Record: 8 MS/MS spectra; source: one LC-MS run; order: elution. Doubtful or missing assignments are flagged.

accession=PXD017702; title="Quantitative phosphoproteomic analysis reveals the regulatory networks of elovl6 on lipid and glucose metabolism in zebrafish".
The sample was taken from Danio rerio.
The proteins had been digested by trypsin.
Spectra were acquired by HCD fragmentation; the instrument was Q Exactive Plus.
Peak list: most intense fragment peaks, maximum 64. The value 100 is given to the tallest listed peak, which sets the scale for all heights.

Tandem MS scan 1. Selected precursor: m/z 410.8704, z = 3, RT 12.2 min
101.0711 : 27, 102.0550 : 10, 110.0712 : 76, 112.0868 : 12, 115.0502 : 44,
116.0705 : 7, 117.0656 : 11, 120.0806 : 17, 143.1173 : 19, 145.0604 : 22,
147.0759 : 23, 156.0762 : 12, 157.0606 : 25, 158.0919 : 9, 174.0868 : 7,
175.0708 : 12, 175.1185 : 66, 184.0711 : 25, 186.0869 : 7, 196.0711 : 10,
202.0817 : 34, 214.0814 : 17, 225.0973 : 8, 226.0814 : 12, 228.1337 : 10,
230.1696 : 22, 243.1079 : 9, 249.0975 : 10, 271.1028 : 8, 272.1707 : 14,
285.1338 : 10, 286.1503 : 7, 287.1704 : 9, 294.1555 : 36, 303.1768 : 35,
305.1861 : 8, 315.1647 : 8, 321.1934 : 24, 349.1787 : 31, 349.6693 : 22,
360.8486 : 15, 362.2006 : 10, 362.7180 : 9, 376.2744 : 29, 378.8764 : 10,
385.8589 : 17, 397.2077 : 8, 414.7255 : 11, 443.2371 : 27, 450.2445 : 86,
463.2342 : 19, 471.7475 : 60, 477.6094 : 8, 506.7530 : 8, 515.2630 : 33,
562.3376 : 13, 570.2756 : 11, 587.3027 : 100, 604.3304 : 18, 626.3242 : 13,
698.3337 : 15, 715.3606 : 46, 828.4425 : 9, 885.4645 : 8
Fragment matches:
| m/z | ion |
|---|---|
| 101.0711 | Q immonium |
| 110.0712 | H immonium |
| 112.0868 | R-NH3 immonium |
| 115.0502 | b2 |
| 117.0656 | internal GS-CO |
| 120.0806 | F immonium |
| 145.0604 | internal GS |
| 147.0759 | internal SS-CO |
| 157.0606 | internal SS-H2O |
| 158.0919 | y1-NH3 |
| 174.0868 | a3 |
| 175.0708 | internal SS |
| 175.1185 | y1 |
| 184.0711 | b3-H2O |
| 202.0817 | b3 |
| 228.1337 | internal GGL |
| 271.1028 | b4-H2O |
| 285.1338 | internal HF |
| 286.1503 | y2-NH3 |
| 294.1555 | y4++ |
| 303.1768 | y2 |
| 315.1647 | internal SGGL |
| 349.6693 | y5-NH3++ |
| 414.7255 | y6++ |
| 443.2371 | y7++ |
| 450.2445 | y3 |
| 463.2342 | y8-NH3++ |
| 471.7475 | y8++ |
| 506.7530 | y9-NH3++ |
| 515.2630 | y9++ |
| 570.2756 | y4-NH3 |
| 587.3027 | y4 |
| 698.3337 | y5-NH3 |
| 715.3606 | y5 |
| 828.4425 | y6 |
| 885.4645 | y7 |
Peptide: GGSSGGLQHFQR
Chance of being right: 0.99
Mods: none
Cleavages seen: 10 of 11
Neutral mass: 1229.589 Da

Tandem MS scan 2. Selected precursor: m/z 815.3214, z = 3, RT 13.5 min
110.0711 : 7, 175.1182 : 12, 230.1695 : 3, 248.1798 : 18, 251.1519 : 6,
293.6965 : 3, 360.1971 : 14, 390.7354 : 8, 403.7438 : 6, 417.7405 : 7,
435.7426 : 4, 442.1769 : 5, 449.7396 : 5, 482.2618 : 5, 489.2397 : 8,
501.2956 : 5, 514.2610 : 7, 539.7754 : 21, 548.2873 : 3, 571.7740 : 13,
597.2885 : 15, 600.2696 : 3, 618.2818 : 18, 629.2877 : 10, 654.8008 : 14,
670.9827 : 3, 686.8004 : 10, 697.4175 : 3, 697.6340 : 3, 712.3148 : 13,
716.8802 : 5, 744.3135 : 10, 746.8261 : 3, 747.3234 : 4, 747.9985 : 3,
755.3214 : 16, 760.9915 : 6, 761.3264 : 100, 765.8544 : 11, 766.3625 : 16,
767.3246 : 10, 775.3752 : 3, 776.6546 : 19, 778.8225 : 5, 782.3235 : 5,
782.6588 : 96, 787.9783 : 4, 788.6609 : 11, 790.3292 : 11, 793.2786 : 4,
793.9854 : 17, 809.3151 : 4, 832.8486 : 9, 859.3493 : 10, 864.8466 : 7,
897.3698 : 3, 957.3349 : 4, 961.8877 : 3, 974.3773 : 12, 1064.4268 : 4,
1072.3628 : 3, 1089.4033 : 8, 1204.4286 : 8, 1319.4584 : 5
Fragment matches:
| m/z | ion |
|---|---|
| 110.0711 | H immonium |
| 175.1182 | y1 |
| 230.1695 | whole tag |
| 251.1519 | b2++ |
| 360.1971 | y3 |
| 449.7396 | b5++ |
| 489.2397 | y4 |
| 501.2956 | b2 |
| 514.2610 | b6++ |
| 571.7740 | b7++ |
| 600.2696 | y5-H2O |
| 618.2818 | y5 |
| 629.2877 | b8++ |
| 686.8004 | b9++ |
| 697.4175 | b4-CH4SO |
| 744.3135 | b10++ |
| 778.8225 | b11-H3PO4++ |
| 782.6588 | prec-H3PO4+++ |
| 790.3292 | y7 |
| 793.2786 | y14-H3PO4++ |
| 793.9854 | prec-CH4SO+++ |
| 809.3151 | prec-H2O+++ |
| 859.3493 | y8-H3PO4 |
| 864.8466 | b13-H3PO4++ |
| 957.3349 | y8 |
| 974.3773 | y9-H3PO4 |
| 1072.3628 | y9 |
| 1089.4033 | y10-H3PO4 |
| 1204.4286 | y11-H3PO4 |
| 1319.4584 | y12-H3PO4 |
Peptide: [+229.1629]-RDLM[+15.9949]HEDDDDS[+79.9663]GDEEGQR
Chance of being right: 0.99
Mods: a TMT 6/10/11-plex tag on the N-terminus, oxidation on M4 and phosphorylation on S11
Cleavages seen: 12 of 17
Neutral mass: 2442.942 Da
Specificity: one end was not made by the enzyme

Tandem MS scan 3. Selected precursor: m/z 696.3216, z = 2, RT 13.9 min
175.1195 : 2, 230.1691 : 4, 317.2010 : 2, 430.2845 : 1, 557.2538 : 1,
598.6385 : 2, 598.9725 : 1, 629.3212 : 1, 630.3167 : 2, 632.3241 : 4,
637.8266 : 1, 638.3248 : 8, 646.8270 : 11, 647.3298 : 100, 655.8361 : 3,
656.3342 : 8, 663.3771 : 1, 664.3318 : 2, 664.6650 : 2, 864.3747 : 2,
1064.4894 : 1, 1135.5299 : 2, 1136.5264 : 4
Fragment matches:
| m/z | ion |
|---|---|
| 175.1195 | y1 |
| 230.1691 | whole tag |
| 317.2010 | b1 |
| 430.2845 | b2 |
| 647.3298 | prec-H3PO4++ |
| 864.3747 | y10-H3PO4 |
Peptide: [+229.1629]-SIS[+79.9663]GSGSTSGSR
Chance of being right: 0.10
Could also be: [+229.1629]-SISGS[+79.9663]GSTSGSR (0.05); [+229.1629]-SISGSGS[+79.9663]TSGSR (0.05); [+229.1629]-SISGSGSTS[+79.9663]GSR (0.05)
Neutral mass: 1390.629 Da

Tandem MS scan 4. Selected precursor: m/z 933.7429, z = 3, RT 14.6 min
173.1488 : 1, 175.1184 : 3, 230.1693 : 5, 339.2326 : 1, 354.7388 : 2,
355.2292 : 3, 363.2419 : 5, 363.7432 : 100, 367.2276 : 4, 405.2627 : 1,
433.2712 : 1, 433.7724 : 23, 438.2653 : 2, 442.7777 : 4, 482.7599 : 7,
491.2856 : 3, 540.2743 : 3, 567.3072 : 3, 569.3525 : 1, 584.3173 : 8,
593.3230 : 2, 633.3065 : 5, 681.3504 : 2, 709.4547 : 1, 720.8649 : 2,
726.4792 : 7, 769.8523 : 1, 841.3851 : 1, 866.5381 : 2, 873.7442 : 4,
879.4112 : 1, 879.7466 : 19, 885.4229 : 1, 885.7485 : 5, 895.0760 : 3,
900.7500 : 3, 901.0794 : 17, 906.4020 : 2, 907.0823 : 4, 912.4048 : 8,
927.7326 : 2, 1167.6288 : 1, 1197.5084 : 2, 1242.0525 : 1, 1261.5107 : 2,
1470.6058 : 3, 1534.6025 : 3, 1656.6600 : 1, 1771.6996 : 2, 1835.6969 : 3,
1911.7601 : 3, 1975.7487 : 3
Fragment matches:
| m/z | ion |
|---|---|
| 175.1184 | y1 |
| 230.1693 | whole tag |
| 339.2326 | a1 |
| 355.2292 | y4-NH3++ |
| 363.7432 | y4++ |
| 367.2276 | b1 |
| 405.2627 | y5-H3PO4++ |
| 433.7724 | y6-H3PO4++ |
| 438.2653 | b2 |
| 482.7599 | y6++ |
| 491.2856 | y7-H3PO4++ |
| 540.2743 | y7++ |
| 567.3072 | b3 |
| 584.3173 | y9-H3PO4++ |
| 633.3065 | y9++ |
| 681.3504 | b4 |
| 709.4547 | y4-NH3 |
| 720.8649 | y12-H3PO4++ |
| 726.4792 | y4 |
| 769.8523 | y12++ |
| 841.3851 | b5 |
| 866.5381 | y6-H3PO4 |
| 901.0794 | prec-H3PO4+++ |
| 912.4048 | prec-CH4SO+++ |
| 927.7326 | prec-H2O+++ |
| 1167.6288 | y9-H3PO4 |
| 1197.5084 | b9-CH4SO |
| 1261.5107 | b9 |
| 1470.6058 | b12-CH4SO |
| 1534.6025 | b12 |
| 1656.6600 | b14-CH4SO |
| 1771.6996 | b15-CH4SO |
| 1835.6969 | b15 |
| 1975.7487 | b17-H3PO4 |
Peptide: [+229.1629]-HAENC[+57.0215]TGM[+15.9949]DSADGEN[+0.9840]GT[+79.9663]PPK[+229.1629]R
Chance of being right: 0.90
Mods: a TMT 6/10/11-plex tag on the N-terminus, carbamidomethylation on C5, oxidation on M8, deamidation on N15, phosphorylation on T17 and a TMT 6/10/11-plex tag on K20
Cleavages seen: 11 of 20
Neutral mass: 2798.207 Da

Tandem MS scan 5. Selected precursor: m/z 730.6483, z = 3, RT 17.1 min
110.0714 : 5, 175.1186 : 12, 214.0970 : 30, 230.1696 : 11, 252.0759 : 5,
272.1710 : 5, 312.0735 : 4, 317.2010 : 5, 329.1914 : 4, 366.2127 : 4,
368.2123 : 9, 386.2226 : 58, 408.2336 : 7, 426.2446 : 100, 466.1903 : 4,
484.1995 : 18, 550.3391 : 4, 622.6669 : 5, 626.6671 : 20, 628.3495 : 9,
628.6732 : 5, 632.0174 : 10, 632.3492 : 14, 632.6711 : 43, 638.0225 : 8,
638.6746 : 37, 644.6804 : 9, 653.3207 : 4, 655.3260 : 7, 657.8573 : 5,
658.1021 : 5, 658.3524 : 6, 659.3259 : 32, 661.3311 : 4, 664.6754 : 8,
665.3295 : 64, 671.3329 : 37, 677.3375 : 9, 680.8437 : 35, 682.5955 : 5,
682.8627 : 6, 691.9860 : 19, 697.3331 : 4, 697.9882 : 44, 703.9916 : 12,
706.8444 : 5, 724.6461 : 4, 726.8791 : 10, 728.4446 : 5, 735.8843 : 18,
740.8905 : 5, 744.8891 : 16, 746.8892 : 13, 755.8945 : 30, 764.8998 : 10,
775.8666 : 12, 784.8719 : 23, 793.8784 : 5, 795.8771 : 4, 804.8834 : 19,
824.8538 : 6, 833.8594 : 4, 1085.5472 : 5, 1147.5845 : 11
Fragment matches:
| m/z | ion |
|---|---|
| 110.0714 | H immonium |
| 175.1186 | y1 |
| 230.1696 | whole tag |
| 317.2010 | b1 |
| 329.1914 | y3 |
| 386.2226 | b2-H3PO4 |
| 408.2336 | y4-H2O |
| 426.2446 | y4 |
| 466.1903 | b2-H2O |
| 484.1995 | b2 |
| 697.9882 | prec-H3PO4+++ |
| 706.8444 | b11-H3PO4++ |
| 724.6461 | prec-H2O+++ |
| 804.8834 | y15-H3PO4++ |
| 833.8594 | b13-H3PO4++ |
Peptide: [+229.1629]-SS[+79.9663]PPAHTTRVS[+79.9663]SS[+79.9663]PPGR
Chance of being right: 0.40
Could also be: [+229.1629]-SS[+79.9663]PPAHT[+79.9663]TRVSSS[+79.9663]PPGR (0.20); [+229.1629]-SS[+79.9663]PPAHTT[+79.9663]RVSSS[+79.9663]PPGR (0.15)
Neutral mass: 2188.923 Da

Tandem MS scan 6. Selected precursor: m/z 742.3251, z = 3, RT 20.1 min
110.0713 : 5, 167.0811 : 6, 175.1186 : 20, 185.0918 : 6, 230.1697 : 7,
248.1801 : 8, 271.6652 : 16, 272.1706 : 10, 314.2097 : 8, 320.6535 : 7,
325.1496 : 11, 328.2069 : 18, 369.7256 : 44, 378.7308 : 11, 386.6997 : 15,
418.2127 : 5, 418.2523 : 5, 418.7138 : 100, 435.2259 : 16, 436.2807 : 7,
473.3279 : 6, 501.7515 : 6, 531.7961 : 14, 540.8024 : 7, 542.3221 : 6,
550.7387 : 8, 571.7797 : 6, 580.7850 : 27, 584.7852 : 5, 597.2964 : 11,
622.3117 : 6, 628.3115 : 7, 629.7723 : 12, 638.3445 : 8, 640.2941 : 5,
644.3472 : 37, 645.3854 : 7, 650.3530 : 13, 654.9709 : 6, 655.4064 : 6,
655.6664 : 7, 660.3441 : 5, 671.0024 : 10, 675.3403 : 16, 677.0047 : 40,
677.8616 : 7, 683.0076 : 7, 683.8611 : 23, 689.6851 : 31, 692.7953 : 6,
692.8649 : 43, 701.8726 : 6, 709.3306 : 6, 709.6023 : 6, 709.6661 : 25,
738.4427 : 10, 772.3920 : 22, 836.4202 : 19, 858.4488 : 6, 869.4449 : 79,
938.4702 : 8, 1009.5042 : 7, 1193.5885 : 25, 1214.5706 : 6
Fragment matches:
| m/z | ion |
|---|---|
| 167.0811 | internal PS-H2O |
| 175.1186 | y1 |
| 185.0918 | internal PS |
| 230.1697 | whole tag |
| 271.6652 | b3-H3PO4++ |
| 320.6535 | b3++ |
| 328.2069 | b4-H3PO4++ |
| 386.6997 | y7++ |
| 418.7138 | b5-H3PO4++ |
| 435.2259 | y8++ |
| 542.3221 | b3-H3PO4 |
| 550.7387 | b7-H2O++ |
| 597.2964 | y12-H3PO4++ |
| 629.7723 | b9-H3PO4++ |
| 640.2941 | b3 |
| 655.4064 | b4-H3PO4 |
| 675.3403 | y6 |
| 709.6661 | prec-H3PO4+++ |
| 772.3920 | y7 |
| 836.4202 | b5-H3PO4 |
| 869.4449 | y8 |
| 938.4702 | y9-H3PO4 |
| 1009.5042 | y10-H3PO4 |
| 1193.5885 | y12-H3PO4 |
Peptide: [+229.1629]-RSS[+79.9663]IT[+79.9663]PSAS[+79.9663]PPPTQSSR
Chance of being right: 0.50
Could also be: [+229.1629]-RS[+79.9663]SIT[+79.9663]PSAS[+79.9663]PPPTQSSR (0.30); [+229.1629]-RSS[+79.9663]IT[+79.9663]PS[+79.9663]ASPPPTQSSR (0.10); [+229.1629]-RS[+79.9663]SIT[+79.9663]PS[+79.9663]ASPPPTQSSR (0.05)
Neutral mass: 2223.953 Da

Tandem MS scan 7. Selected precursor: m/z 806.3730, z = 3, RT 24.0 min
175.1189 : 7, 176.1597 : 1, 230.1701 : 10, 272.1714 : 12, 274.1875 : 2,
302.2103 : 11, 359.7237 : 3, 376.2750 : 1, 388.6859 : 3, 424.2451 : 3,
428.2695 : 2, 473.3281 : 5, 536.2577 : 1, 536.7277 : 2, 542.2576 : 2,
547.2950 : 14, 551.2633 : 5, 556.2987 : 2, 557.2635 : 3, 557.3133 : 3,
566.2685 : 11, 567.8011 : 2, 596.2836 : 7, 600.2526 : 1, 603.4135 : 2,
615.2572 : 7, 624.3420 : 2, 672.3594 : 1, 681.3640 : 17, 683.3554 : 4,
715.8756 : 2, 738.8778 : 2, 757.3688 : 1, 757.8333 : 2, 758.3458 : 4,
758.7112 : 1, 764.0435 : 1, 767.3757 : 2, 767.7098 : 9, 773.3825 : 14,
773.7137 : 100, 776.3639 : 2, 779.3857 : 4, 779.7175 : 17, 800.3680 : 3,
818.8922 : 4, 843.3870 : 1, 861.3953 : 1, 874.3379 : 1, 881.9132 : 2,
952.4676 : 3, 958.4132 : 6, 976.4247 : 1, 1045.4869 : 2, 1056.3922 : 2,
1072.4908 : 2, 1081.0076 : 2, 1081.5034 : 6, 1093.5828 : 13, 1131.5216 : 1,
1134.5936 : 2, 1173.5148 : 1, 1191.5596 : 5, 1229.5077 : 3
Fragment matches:
| m/z | ion |
|---|---|
| 175.1189 | y1 |
| 230.1701 | whole tag |
| 302.2103 | y3++ |
| 359.7237 | y4++ |
| 424.2451 | y5++ |
| 428.2695 | b2 |
| 557.3133 | b3 |
| 567.8011 | y8++ |
| 603.4135 | y3 |
| 624.3420 | y9++ |
| 672.3594 | y10-H2O++ |
| 681.3640 | y10++ |
| 683.3554 | b5-H3PO4 |
| 738.8778 | y11++ |
| 773.7137 | prec-H3PO4+++ |
| 800.3680 | prec-H2O+++ |
| 818.8922 | y12++ |
| 843.3870 | b6-H3PO4 |
| 881.9132 | y14-H3PO4++ |
| 958.4132 | b7-H3PO4 |
| 1056.3922 | b7 |
| 1134.5936 | y8 |
Peptide: [+229.1629]-PTEGS[+79.9663]C[+57.0215]N[+0.9840]NLSAEEDAK[+229.1629]R
Chance of being right: 0.90
Mods: a TMT 6/10/11-plex tag on the N-terminus, phosphorylation on S5, carbamidomethylation on C6, deamidation on N7 and a TMT 6/10/11-plex tag on K16
Cleavages seen: 11 of 16
Neutral mass: 2416.097 Da

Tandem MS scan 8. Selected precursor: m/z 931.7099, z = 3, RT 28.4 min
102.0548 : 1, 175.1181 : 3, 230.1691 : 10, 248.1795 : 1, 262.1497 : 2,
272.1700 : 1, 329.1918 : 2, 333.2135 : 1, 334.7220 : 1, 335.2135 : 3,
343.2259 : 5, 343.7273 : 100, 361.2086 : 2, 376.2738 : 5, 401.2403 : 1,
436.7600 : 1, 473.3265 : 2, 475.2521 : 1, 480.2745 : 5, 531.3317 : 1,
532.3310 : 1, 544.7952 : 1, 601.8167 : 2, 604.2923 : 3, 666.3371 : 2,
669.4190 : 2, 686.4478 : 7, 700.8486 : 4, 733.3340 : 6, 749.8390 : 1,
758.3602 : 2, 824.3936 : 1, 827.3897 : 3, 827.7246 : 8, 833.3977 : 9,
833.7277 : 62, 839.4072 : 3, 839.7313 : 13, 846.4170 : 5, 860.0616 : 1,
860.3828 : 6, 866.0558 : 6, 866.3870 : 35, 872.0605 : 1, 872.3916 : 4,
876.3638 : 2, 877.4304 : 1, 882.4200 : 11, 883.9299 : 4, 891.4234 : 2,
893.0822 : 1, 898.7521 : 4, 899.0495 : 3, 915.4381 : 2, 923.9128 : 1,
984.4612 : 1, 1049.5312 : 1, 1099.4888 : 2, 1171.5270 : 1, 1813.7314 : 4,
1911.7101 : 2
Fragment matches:
| m/z | ion |
|---|---|
| 102.0548 | E immonium |
| 230.1691 | whole tag |
| 333.2135 | a1 |
| 335.2135 | y4-NH3++ |
| 343.7273 | y4++ |
| 361.2086 | b1 |
| 376.2738 | y1 |
| 401.2403 | y5++ |
| 436.7600 | y6++ |
| 475.2521 | b2 |
| 480.2745 | y7++ |
| 544.7952 | y8++ |
| 601.8167 | y9++ |
| 604.2923 | b3 |
| 666.3371 | y10++ |
| 669.4190 | y4-NH3 |
| 686.4478 | y4 |
| 700.8486 | y11-H3PO4++ |
| 733.3340 | b4 |
| 749.8390 | y11++ |
| 758.3602 | y12-H3PO4++ |
| 846.4170 | b5 |
| 899.0495 | prec-H3PO4+++ |
| 915.4381 | b6-H3PO4 |
Peptide: [+229.1629]-MNEEIS[+79.9663]S[+79.9663]DS[+79.9663]ENESADPGRK[+229.1629]
Chance of being right: 0.99
Mods: a TMT 6/10/11-plex tag on the N-terminus, phosphorylation on S6, phosphorylation on S7, phosphorylation on S9 and a TMT 6/10/11-plex tag on K19
Cleavages seen: 14 of 18
Neutral mass: 2792.108 Da